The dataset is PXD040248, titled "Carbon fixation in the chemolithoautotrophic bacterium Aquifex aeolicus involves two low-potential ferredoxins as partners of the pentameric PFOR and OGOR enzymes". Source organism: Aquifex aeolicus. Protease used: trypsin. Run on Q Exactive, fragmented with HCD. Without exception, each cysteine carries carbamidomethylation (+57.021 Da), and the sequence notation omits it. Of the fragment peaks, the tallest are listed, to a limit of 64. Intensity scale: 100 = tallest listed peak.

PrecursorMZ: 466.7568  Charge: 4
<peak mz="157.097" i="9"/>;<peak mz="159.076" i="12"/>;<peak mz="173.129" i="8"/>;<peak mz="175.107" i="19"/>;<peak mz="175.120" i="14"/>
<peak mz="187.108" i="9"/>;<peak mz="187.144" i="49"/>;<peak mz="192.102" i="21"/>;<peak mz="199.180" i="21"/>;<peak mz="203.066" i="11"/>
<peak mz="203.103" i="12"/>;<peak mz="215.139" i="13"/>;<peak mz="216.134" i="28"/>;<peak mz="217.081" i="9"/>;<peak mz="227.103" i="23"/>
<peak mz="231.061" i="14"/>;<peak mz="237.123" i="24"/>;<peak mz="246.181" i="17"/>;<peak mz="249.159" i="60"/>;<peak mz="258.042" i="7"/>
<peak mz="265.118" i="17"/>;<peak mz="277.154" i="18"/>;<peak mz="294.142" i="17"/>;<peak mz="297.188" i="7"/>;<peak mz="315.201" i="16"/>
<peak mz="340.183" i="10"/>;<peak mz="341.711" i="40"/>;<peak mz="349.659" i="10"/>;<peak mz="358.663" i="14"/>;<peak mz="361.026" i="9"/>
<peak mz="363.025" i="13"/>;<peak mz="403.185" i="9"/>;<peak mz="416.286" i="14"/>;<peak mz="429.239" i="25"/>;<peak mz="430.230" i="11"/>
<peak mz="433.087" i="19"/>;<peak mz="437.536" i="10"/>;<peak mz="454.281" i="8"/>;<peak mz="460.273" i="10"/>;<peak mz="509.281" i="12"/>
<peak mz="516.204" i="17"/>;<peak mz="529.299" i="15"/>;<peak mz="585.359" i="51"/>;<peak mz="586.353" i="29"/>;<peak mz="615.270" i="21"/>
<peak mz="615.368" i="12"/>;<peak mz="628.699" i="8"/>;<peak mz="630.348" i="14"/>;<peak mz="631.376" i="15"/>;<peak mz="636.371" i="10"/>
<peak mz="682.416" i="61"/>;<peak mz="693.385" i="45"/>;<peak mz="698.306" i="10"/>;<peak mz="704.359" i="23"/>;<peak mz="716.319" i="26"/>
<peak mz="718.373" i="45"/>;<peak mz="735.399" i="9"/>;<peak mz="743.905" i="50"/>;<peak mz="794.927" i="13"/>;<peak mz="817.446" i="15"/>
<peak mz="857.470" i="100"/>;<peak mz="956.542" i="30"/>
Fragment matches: 631.376 (y5), 857.470 (y7 +PE), 429.239 (y7^2+), 956.542 (y8 +V), 693.385 (y12^2+), 743.905 (y13^2+ +T), 277.154 (b2 +IY), 735.399 (y13-NH3^2+), 249.159 (a2), 315.201 (internal-VSK), 430.230 (internal-DVSK)
Rank 1: IYTTDVSKVPENELKK
Match confidence: 0.90
Share of listed intensity explained: 29%; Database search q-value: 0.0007; Protein match: D-lactate dehydrogenase (ldhA, O66939); Organism: Aquifex aeolicus; Measured neutral mass: 1862.998 Da